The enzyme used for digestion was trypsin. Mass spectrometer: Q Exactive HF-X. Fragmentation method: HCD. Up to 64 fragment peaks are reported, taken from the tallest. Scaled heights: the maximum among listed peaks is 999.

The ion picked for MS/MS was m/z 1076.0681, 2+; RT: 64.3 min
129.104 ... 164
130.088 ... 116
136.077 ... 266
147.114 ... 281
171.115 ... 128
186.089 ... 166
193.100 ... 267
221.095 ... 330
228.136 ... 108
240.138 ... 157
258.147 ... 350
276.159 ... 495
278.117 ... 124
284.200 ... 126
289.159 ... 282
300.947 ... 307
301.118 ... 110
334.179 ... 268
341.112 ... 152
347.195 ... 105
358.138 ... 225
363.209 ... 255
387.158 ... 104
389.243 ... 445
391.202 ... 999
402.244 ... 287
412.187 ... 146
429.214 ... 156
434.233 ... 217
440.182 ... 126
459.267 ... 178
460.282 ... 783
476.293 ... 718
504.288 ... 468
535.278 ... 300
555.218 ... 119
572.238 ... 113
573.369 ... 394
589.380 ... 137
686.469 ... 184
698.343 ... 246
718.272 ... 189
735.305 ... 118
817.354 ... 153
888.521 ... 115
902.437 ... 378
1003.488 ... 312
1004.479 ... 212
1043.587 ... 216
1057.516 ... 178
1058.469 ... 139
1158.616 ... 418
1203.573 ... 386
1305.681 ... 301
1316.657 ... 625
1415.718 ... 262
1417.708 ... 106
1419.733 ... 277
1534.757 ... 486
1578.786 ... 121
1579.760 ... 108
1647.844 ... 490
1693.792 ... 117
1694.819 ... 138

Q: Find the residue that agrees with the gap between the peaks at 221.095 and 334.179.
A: Gap 113.084: leucine or isoleucine (L/I), residue mass 113.084.

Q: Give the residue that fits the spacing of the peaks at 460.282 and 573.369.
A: Gap: 113.087 | Match: leucine or isoleucine (L/I) | Residue mass: 113.084

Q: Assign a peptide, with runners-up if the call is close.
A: GYLGILDNFDNNELLAIEK
Confidence: 0.99
Alternative assignments: -

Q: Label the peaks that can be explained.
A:
129.10 y1-H2O+
130.09 y1-NH3+
136.08 imm. Y
147.11 y1+
171.12 internal LG
193.10 a2+
221.10 b2+
258.15 y2-H2O+
276.16 y2+
284.20 internal LGI
334.18 b3+
358.14 internal NNE
363.21 a4+
389.24 y3+
391.20 b4+
460.28 y4+
476.29 a5+
504.29 b5+
573.37 y5+
1043.59 y9+
1158.62 y10+
1305.68 y11+
1419.73 y12+
1534.76 y13+
1647.84 y14+